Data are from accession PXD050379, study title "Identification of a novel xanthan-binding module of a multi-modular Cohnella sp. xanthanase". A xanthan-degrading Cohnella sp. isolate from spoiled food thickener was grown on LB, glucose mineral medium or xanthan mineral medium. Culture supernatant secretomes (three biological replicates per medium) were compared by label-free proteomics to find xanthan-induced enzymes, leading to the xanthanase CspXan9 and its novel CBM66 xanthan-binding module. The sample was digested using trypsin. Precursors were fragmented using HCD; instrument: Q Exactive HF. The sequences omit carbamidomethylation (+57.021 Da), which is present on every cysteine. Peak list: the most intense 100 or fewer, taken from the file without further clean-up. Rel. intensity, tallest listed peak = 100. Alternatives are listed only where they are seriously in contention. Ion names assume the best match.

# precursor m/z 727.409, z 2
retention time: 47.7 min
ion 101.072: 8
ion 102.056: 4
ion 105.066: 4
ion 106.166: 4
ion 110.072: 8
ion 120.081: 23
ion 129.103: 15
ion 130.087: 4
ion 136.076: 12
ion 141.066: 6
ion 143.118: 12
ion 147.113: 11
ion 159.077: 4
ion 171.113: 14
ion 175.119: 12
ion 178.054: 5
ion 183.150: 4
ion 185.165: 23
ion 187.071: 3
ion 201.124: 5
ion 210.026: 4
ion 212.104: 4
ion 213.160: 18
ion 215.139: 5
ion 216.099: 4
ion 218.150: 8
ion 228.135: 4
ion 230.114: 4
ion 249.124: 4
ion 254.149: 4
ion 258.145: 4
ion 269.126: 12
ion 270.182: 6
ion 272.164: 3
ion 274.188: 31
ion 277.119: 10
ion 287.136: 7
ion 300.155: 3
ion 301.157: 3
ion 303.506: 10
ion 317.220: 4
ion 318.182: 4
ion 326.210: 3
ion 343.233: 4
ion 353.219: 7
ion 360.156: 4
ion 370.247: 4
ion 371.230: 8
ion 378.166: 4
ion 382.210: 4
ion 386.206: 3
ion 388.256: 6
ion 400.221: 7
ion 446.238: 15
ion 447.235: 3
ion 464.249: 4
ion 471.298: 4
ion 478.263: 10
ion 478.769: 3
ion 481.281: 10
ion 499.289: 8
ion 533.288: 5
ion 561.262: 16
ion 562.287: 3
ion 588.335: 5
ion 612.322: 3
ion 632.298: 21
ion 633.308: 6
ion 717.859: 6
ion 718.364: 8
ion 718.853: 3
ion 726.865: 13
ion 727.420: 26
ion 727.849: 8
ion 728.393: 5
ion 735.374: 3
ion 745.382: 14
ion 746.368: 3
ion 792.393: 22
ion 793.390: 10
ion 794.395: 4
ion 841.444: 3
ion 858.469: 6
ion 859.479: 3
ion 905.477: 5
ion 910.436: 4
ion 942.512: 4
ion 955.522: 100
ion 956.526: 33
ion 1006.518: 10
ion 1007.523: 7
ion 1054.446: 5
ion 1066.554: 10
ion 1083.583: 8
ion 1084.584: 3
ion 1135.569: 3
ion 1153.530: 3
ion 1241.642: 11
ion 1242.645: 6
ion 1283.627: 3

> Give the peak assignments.
175.119 y1
274.188 y2
446.238 y4
561.262 y5
632.298 y6
745.382 y7
858.469 y8
955.522 y9
478.263 y9^2
1083.583 y10
1241.642 y12
213.160 b2
270.182 b3
371.230 b4
499.289 b5
841.444 y8-NH3
1066.554 y10-NH3
533.288 y10-H2O^2
612.322 y12-H2O^2
353.219 b4-H2O
481.281 b5-H2O
185.165 a2
343.233 a4
141.066 int(GT-H2O)
143.118 int(LG-CO)
159.077 int(GT)
171.113 int(LG)
187.071 int(AD)
212.104 int(TQ-H2O)
230.114 int(TQ)
269.126 int(GTQ-H2O)
287.136 int(GTQ)
300.155 int(LAD)
400.221 int(LGTQ)
101.072 imm Q
478.769 y9^2+i
859.479 y8+i
956.526 y9+i
1084.584 y10+i
1242.645 y12+i

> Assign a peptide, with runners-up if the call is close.
VLGTQPLLADGDVR (0.99)